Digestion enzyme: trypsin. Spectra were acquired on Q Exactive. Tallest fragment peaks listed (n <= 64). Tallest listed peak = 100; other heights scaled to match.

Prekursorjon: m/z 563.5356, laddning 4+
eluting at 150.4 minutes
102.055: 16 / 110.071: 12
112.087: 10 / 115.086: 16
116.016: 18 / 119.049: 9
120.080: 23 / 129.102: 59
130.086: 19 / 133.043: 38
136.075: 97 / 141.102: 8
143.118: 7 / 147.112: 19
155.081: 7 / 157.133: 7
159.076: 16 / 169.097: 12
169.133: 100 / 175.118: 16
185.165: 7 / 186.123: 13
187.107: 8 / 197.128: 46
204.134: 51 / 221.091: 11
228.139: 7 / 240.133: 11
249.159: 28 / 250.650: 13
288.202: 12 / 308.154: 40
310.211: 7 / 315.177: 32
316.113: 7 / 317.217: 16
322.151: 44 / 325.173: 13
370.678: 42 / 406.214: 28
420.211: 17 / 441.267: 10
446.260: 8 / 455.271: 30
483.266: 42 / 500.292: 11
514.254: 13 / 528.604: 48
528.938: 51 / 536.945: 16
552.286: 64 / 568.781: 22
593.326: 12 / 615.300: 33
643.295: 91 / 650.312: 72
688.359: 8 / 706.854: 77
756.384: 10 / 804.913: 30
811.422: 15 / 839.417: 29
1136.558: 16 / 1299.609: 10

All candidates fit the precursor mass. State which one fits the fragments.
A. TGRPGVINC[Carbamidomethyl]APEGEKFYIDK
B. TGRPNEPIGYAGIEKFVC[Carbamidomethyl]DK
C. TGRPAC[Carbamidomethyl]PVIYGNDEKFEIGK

C, TGRPAC[Carbamidomethyl]PVIYGNDEKFEIGK.

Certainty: 99%
Annotated peaks: 102.055 immonium E; 112.087 immonium R-NH3; 120.080 immonium F; 129.102 y1-H2O; 130.086 y1-NH3; 133.043 immonium C(cam); 136.075 immonium Y; 141.102 internal-PA-CO; 147.112 y1; 159.076 b2; 169.097 internal-PA; 169.133 internal-PV-CO; 186.123 y2-H2O; 187.107 y2-NH3; 197.128 internal-PV; 204.134 y2; 221.091 internal-YG; 310.211 internal-PVI; 315.177 b3; 317.217 y3; 322.151 b6(2+); 370.678 b7(2+); 420.211 b8(2+); 446.260 y4; 455.271 a5; 483.266 b5; 536.945 y14(3+); 568.781 y10(2+); 593.326 y5; 615.300 a6; 643.295 b6; 650.312 y11(2+); 706.854 y12(2+); 756.384 y13(2+); 804.913 y14(2+); 811.422 a8; 839.417 b8; 1136.558 y10; 1299.609 y11